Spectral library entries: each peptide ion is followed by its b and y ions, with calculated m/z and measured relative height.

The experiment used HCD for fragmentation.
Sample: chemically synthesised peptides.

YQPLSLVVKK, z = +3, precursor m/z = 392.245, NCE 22
147.1128	0.02 (y1)
237.1759	0.01 (y4++)
275.2078	0.02 (y2)
292.1292	0.20 (b2)
374.2762	0.05 (y3)
442.3024	1.00 (y8++)
473.3446	0.06 (y4)
586.4286	0.02 (y5)
589.2980	0.02 (b5)
673.4607	0.11 (y6)
786.5447	0.03 (y7)

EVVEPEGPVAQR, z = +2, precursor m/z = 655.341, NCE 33
175.1190	0.04 (y1)
229.1183	0.40 (b2)
303.1775	0.03 (y2)
328.1867	0.10 (b3)
374.2146	0.08 (y3)
427.2299	0.25 (y8++)
457.2293	0.03 (b4)
570.3358	0.07 (y5)
627.3573	0.29 (y6)
756.3999	0.09 (y7)
853.4526	1.00 (y8)
982.4952	0.18 (y9)
1081.5636	0.11 (y10)

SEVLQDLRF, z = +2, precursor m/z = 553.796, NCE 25
166.0863	0.15 (y1)
217.0819	0.94 (b2)
316.1503	0.67 (b3)
322.1874	0.10 (y2)
339.6821	0.04 (y5++)
396.2242	0.09 (y6++)
429.2344	0.13 (b4)
435.2714	0.17 (y3)
445.7584	0.17 (y7++)
471.2562	0.08 (b8++)
550.2984	0.34 (y4)
557.2930	0.05 (b5)
672.3199	0.03 (b6)
678.3569	0.87 (y5)
791.4410	1.00 (y6)
890.5094	0.63 (y7)
941.5051	0.04 (b8)

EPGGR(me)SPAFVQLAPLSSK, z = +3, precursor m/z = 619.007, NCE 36
147.1128	0.06 (y1)
234.1448	0.09 (y2)
266.1605	0.09 (y5++)
301.6790	0.01 (y6++)
321.1768	0.39 (y3)
434.2609	0.07 (y4)
457.2299	0.04 (b9++)
506.7642	0.02 (b10++)
531.3137	1.00 (y5)
602.3508	0.49 (y6)
715.4349	0.34 (y7)
766.3842	0.06 (b8)
786.4489	0.02 (y15++)
814.9596	0.02 (y16++)
843.4935	0.16 (y8)
913.4526	0.13 (b9)
942.5618	0.06 (y9)
1012.5211	0.06 (b10)
1140.5796	0.02 (b11)

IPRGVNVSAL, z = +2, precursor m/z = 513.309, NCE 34
132.1019	0.96 (y1)
203.1390	0.89 (y2)
211.1441	0.02 (b2)
290.1711	0.13 (y3)
319.1927	0.21 (b6++)
367.2452	0.07 (b3)
368.7269	0.10 (b7++)
389.2395	0.05 (y4)
412.2429	0.16 (b8++)
424.2667	0.02 (b4)
447.7614	0.06 (b9++)
523.3351	0.14 (b5)
637.3780	1.00 (b6)
736.4464	0.59 (b7)
815.4734	0.03 (y8)
823.4785	0.66 (b8)
894.5156	0.47 (b9)
912.5261	0.21 (y9)

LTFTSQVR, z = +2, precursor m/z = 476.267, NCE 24
175.1190	0.03 (y1)
215.1390	0.36 (b2)
274.1874	0.02 (y2)
369.2007	0.14 (y6++)
402.2459	0.04 (y3)
419.7245	0.05 (y7++)
463.2551	0.02 (b4)
489.2780	0.29 (y4)
590.3256	0.47 (y5)
737.3940	1.00 (y6)
838.4418	0.23 (y7)

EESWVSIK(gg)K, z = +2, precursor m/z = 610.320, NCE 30
147.1128	0.14 (y1)
259.0925	0.13 (b2)
346.1245	0.11 (b3)
389.2507	0.30 (y2)
437.7609	0.04 (y6++)
502.3347	0.11 (y3)
589.3668	1.00 (y4)
688.4352	0.69 (y5)
874.5145	0.17 (y6)
961.5466	0.33 (y7)

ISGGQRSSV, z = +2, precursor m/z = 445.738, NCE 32
118.0863	0.01 (y1)
201.1234	0.08 (b2)
205.1183	0.01 (y2)
448.2514	0.02 (y4)
576.3100	0.03 (y5)
633.3315	0.06 (y6)
690.3529	0.56 (y7)
773.3900	0.01 (b8)
777.3849	1.00 (y8)

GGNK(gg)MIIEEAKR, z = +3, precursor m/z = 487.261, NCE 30
115.0502	0.11 (b2)
175.1190	0.15 (y1)
187.6292	0.04 (y3++)
229.0931	0.03 (b3)
236.1192	0.01 (b4++)
252.1505	0.03 (y4++)
301.6394	0.01 (b5++)
303.2139	0.06 (y2)
316.6718	0.09 (y5++)
358.1814	0.02 (b6++)
373.2138	0.25 (y6++)
374.2510	0.21 (y3)
429.7558	0.14 (y7++)
471.2310	0.13 (b4)
479.2448	0.02 (b8++)
495.2761	0.28 (y8++)
503.2936	0.45 (y4)
602.2715	0.36 (b5)
616.3450	0.16 (y9++)
632.3362	1.00 (y5)
673.3665	0.19 (y10++)
701.8772	0.02 (y11++)
715.3556	0.37 (b6)
745.4203	0.56 (y6)
828.4396	0.04 (b7)
858.5043	0.13 (y7)
989.5448	0.04 (y8)

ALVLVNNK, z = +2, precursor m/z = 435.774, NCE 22
185.1284	0.78 (b2)
261.1557	0.03 (y2)
284.1969	0.32 (b3)
343.7134	0.28 (y6++)
375.1987	0.14 (y3)
397.2809	0.07 (b4)
400.2554	0.04 (y7++)
474.2671	0.47 (y4)
496.3493	0.02 (b5)
587.3511	0.85 (y5)
686.4196	1.00 (y6)
799.5036	0.01 (y7)

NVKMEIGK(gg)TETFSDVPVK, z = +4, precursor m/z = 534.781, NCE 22
147.1128	0.14 (y1)
322.6843	0.22 (y6++)
342.2136	0.14 (b3)
343.2340	0.48 (y3)
396.2185	0.11 (y7++)
442.3024	0.20 (y4)
446.7424	0.06 (y8++)
473.2541	0.09 (b4)
527.2643	0.12 (b13+++)
557.3293	0.33 (y5)
602.2966	0.48 (b5)
622.8188	0.14 (b10++)
644.3614	1.00 (y6)
673.3427	0.63 (b11++)
674.6907	0.13 (y17+++)
682.8564	0.07 (y11++)
711.3672	0.61 (y12++)
715.3807	0.23 (b6)
746.8768	0.16 (b12++)
791.4298	0.15 (y7)
847.9064	0.20 (b14++)